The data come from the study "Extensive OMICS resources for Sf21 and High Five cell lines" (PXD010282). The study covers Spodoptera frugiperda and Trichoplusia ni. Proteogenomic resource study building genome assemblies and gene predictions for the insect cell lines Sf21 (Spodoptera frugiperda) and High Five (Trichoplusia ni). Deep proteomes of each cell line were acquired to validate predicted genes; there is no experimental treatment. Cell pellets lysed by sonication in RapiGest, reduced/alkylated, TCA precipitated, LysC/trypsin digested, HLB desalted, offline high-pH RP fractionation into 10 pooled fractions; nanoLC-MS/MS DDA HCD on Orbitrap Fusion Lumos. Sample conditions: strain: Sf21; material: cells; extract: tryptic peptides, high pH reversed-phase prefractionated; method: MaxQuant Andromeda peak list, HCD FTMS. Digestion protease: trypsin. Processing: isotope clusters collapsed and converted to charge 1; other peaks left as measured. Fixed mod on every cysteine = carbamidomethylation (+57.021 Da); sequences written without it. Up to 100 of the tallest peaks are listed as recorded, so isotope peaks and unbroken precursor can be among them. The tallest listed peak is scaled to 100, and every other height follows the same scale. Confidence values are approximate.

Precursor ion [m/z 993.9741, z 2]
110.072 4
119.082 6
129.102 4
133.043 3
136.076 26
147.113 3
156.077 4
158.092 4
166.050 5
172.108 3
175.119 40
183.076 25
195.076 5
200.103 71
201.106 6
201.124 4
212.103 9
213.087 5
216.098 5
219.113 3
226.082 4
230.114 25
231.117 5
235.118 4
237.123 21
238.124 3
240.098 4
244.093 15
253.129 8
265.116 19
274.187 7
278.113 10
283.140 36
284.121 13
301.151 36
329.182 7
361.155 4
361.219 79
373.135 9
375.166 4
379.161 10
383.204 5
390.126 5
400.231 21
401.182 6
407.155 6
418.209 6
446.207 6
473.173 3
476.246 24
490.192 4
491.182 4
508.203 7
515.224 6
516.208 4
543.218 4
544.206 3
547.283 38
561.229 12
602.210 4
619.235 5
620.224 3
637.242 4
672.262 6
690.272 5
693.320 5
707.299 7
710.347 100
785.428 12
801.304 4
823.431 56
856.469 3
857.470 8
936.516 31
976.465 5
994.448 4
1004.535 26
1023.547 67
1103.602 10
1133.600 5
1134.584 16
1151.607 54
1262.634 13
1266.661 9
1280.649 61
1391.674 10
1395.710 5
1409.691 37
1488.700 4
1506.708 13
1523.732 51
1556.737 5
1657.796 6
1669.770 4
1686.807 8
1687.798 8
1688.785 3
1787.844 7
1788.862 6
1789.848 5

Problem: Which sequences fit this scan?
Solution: AQTYNEEQSLIYADSVR (prob. 0.99)

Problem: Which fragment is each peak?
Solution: {"710.347": "y(6)", "361.219": "y(3)", "200.103": "b(2)", "1023.547": "y(9)", "1280.649": "y(11)", "823.431": "y(7)", "1151.607": "y(10)", "1523.732": "y(13)", "175.119": "y(1)", "547.283": "y(5)", "1409.691": "y(12)", "301.151": "b(3)", "283.140": "b(3)-H2O", "936.516": "y(8)", "136.076": "Imm-Y", "183.076": "b(2)-NH3", "230.114": "int. QT", "476.246": "y(4)", "1134.584": "y(10)-NH3", "244.093": "int. NE", "284.121": "b(3)-NH3", "1506.708": "y(13)-NH3", "1262.634": "y(11)-H2O", "561.229": "b(5)-NH3", "379.161": "int. TYN", "278.113": "int. YN", "1391.674": "y(12)-H2O", "373.135": "int. NEE", "212.103": "int. QT-H2O", "1687.798": "y(14) iso1", "1686.807": "y(14)", "1787.844": "y(15)", "508.203": "int. TYNE", "274.187": "y(2)", "707.299": "b(6)", "329.182": "int. QSL", "407.155": "int. YNE", "1788.862": "y(15) iso1", "201.106": "b(2) iso1", "446.207": "b(4)-H2O", "693.320": "y(6)-NH3", "231.117": "int. QT iso1", "690.272": "b(6)-NH3", "216.098": "int. QS", "1133.600": "y(10)-H2O", "226.082": "int. NE-H2O", "158.092": "y(1)-NH3", "201.124": "int. SL", "1669.770": "y(14)-NH3", "172.108": "a(2)"}

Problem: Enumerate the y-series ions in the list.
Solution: y1, y2, y3, y4, y5, y6, y7, y8, y9, y10, y11, y12, y13, y14 and y15.